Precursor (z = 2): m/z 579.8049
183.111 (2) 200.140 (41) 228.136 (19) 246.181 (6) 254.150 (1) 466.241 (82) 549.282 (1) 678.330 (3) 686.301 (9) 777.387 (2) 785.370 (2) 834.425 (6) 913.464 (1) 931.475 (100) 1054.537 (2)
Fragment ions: y9 = 931.475, y9++ = 466.241, a2 = 200.140, b2 = 228.136, y2 = 246.181, y8 = 834.425, y6 = 678.330, y7 = 777.387, internal-PGV = 254.150, y5 = 549.282, y9-H2O = 913.464
Sequence: NIPGVETSDVK (prob. 0.99)
Monoisotopic mass: 1157.5928 Da
Mass error: +2.1 ppm
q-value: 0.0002
Residues whose order the peaks leave open: N1-I2, T7-D9, V10-K11

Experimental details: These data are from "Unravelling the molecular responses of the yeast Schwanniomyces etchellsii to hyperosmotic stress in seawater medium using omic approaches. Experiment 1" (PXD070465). Recorded for this sample: organism: Schwanniomyces etchellsii; strain: CECT 11406; material: yeast cells. enzyme=trypsin. Acquisition instrument: TripleTOF 6600+.